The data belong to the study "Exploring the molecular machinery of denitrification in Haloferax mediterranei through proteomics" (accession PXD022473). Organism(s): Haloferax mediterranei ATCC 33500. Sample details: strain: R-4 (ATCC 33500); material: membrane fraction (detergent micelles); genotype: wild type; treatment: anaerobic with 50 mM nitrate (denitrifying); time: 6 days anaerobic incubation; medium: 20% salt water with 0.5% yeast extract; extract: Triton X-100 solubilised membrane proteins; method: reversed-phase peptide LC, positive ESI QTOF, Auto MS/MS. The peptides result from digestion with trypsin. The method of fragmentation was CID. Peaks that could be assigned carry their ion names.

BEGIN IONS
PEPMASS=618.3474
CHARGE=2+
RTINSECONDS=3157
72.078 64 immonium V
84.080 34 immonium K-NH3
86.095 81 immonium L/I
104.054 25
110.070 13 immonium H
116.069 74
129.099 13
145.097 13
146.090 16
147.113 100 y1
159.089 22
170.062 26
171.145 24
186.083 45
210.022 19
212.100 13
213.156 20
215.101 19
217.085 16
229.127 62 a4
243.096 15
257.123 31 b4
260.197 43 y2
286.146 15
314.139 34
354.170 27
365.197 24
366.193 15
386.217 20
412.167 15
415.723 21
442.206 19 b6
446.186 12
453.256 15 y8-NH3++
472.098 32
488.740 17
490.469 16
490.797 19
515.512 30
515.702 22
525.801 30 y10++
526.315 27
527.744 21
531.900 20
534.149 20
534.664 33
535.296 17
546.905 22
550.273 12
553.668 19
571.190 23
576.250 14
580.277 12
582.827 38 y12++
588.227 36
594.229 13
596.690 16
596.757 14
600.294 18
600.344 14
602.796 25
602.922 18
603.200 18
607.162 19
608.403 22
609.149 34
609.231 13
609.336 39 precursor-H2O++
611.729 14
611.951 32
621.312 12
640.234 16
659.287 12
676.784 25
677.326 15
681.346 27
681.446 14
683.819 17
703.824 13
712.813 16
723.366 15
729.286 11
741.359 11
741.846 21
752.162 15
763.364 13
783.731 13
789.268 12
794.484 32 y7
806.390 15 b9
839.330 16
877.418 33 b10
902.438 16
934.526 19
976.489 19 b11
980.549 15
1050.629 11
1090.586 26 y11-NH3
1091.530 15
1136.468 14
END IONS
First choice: AGGAGQNLHAVIK (99%)
Mods: none; Chemical formula: C53H90N18O16; Calculated mass: 1234.6782 Da; Precursor mass error: +1.6 ppm; Intensity explained: 30%; Cleavages seen: 8 of 12; Protein match: Carbohydrate ABC transporter substrate-binding protein (HFX_2896, I3R8K6); Location: 104-116; Organism: Haloferax mediterranei; Precursor neutral mass: 1234.680 Da; Cleavage: one end was not made by the enzyme